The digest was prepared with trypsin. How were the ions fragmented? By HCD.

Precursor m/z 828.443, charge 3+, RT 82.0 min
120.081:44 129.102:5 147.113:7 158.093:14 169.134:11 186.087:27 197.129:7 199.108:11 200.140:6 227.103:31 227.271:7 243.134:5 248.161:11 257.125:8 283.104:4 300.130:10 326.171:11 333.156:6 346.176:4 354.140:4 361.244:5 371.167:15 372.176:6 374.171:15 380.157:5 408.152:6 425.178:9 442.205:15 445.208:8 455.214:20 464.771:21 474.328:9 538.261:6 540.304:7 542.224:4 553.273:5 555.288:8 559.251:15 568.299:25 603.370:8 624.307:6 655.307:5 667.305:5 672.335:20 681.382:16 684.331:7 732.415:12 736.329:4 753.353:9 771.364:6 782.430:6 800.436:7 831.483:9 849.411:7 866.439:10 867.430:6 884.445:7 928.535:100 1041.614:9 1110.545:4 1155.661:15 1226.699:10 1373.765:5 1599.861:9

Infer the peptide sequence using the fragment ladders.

Precursor m/z 828.443, charge 3+, neutral mass 2482.307 Da.

y fragments, read from the C-terminus, starting with one water and one proton (19.018):
y1 147.113: +128.095 = K
y2 248.161: +101.048 = T
y3 361.244: +113.083 = L/I
y4 474.328: +113.084 = L/I
y5 603.370: +129.042 = E
y6 732.415: +129.045 = E
y7 831.483: +99.068 = V
y8 928.535: +97.052 = P
y9 1041.614: +113.079 = L/I
y10 1155.661: +114.047 = N
y11 1226.699: +71.038 = A
y12 1373.765: +147.066 = F
y14 1599.861: +226.096 = a gap consistent with E + P
Last y ion to MH+: 883.45 = a gap that this step does not resolve

b series, read from the N-terminus, starting from a proton (1.007):
b2 186.087: +185.080 = a gap consistent with A + N, or G + Q
b3 300.130: +114.043 = N
b4 371.167: +71.037 = A
b5 442.205: +71.038 = A
b6 555.288: +113.083 = L/I
b7 684.331: +129.043 = E
b8 771.364: +87.033 = S
b9 884.445: +113.081 = L/I
b11 1110.545: +226.100 = a gap consistent with E + P

Partial sequence: (185.080 Da)NAALESL(226.100 Da)FANLPVEELLTK. I and L are not distinguished.

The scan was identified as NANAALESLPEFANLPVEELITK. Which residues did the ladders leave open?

185.080 = NA (calculated 185.080)
226.100 = PE (calculated 226.095)
The whole peptide comes to 2482.296 Da, against 2482.307 measured.

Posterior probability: 99%
Peak annotations: imm F = 120.08 | y1-H2O = 129.10 | y1 = 147.11 | a2 = 158.09 | PV-CO internal = 169.13 | b2 = 186.09 | PV internal = 197.13 | PE-CO internal = 199.11 | PE internal = 227.10 | LE internal = 243.13 | y2 = 248.16 | ANA internal = 257.13 | b3-NH3 = 283.10 | b3 = 300.13 | PVE internal = 326.17 | FAN internal = 333.16 | b4-NH3 = 354.14 | y3 = 361.24 | b4 = 371.17 | EEL internal = 372.18 | PEF internal = 374.17 | b5-NH3 = 425.18 | b5 = 442.21 | PEFA internal = 445.21 | PVEE internal = 455.21 | y8(2+) = 464.77 | y4 = 474.33 | b6-NH3 = 538.26 | b6 = 555.29 | PEFAN internal = 559.25 | PVEEL internal = 568.30 | y5 = 603.37 | b7-NH3 = 667.31 | PEFANL internal = 672.34 | PVEELI internal = 681.38 | b7 = 684.33 | y6 = 732.42 | b8-H2O = 753.35 | b8 = 771.36 | y14(2+) = 800.44 | y7 = 831.48 | b9-H2O = 866.44 | b9 = 884.45 | y8 = 928.54 | y9 = 1041.61 | b11 = 1110.55 | y10 = 1155.66 | y11 = 1226.70 | y12 = 1373.77 | y14 = 1599.86